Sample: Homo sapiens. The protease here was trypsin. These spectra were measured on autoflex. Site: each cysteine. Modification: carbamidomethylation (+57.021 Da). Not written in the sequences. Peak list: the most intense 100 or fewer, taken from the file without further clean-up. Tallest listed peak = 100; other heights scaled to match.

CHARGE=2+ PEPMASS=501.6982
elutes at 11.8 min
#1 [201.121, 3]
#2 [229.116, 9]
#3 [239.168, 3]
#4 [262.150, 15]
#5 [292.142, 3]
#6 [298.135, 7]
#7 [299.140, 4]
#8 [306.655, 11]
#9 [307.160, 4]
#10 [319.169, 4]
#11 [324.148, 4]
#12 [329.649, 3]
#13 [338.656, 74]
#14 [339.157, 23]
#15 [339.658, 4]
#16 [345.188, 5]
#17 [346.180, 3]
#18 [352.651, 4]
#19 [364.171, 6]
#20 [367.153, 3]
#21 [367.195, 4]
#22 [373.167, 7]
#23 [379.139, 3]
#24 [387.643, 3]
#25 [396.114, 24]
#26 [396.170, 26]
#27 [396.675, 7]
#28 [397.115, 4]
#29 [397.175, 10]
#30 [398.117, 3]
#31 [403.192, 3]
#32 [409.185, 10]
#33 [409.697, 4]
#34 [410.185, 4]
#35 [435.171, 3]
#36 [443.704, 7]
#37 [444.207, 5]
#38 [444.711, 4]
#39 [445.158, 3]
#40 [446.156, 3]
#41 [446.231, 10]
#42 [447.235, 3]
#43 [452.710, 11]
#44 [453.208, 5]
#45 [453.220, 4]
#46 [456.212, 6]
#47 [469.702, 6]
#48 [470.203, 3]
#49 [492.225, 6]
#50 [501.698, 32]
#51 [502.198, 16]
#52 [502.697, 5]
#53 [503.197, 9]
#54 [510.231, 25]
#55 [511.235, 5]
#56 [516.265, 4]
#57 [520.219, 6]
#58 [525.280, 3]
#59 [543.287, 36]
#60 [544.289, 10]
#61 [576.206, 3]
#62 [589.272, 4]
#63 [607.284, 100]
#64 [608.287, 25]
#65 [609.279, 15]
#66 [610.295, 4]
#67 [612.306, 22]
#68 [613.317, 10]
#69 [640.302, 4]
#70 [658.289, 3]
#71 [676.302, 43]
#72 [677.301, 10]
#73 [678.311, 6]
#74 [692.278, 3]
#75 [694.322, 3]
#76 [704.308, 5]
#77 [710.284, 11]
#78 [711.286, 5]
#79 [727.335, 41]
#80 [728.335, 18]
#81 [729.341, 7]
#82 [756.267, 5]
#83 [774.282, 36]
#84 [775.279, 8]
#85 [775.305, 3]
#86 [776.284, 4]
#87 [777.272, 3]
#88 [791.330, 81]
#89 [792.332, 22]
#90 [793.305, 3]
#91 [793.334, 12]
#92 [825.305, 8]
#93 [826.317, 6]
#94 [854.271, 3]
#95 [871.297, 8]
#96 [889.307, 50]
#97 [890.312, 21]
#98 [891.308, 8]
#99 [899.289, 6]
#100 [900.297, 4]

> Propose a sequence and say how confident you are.
LDS(ph)PTM(ox)SR
Reliability: confident

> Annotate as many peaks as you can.
201.121 a2, 229.116 b2, 262.150 y2, 298.135 b3-98, 338.656 y6-98(2+), 339.157 y6-98(2+) 13C, 339.658 y6-98(2+) 13C2, 345.188 y3-64, 387.643 y6(2+), 396.114 b3, 396.170 y7-98(2+), 396.675 y7-98(2+) 13C, 397.115 b3 13C, 409.185 y3, 410.185 y3 13C, 445.158 y7(2+), 446.231 y4-64, 447.235 y4-64 13C, 452.710 precursor-98(2+), 453.208 precursor-98(2+) 13C, 469.702 precursor-64(2+), 470.203 precursor-64(2+) 13C, 492.225 y4-18, 501.698 precursor(2+), 502.198 precursor(2+) 13C, 502.697 precursor(2+) 13C2, 510.231 y4, 511.235 y4 13C, 543.287 y5-64, 544.289 y5-64 13C, 576.206 b5-18, 589.272 y5-18, 607.284 y5, 608.287 y5 13C, 676.302 y6-98, 677.301 y6-98 13C, 710.284 y6-64, 711.286 y6-64 13C, 756.267 y6-18, 774.282 y6, 775.279 y6 13C, 776.284 y6 13C2, 791.330 y7-98, 792.332 y7-98 13C, 793.334 y7-98 13C2, 825.305 y7-64, 871.297 y7-18, 889.307 y7, 890.312 y7 13C, 891.308 y7 13C2

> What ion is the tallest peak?
The ion observed at m/z 607.284 is y5. It represents the last 5 residues (PTMSR), charge 1+.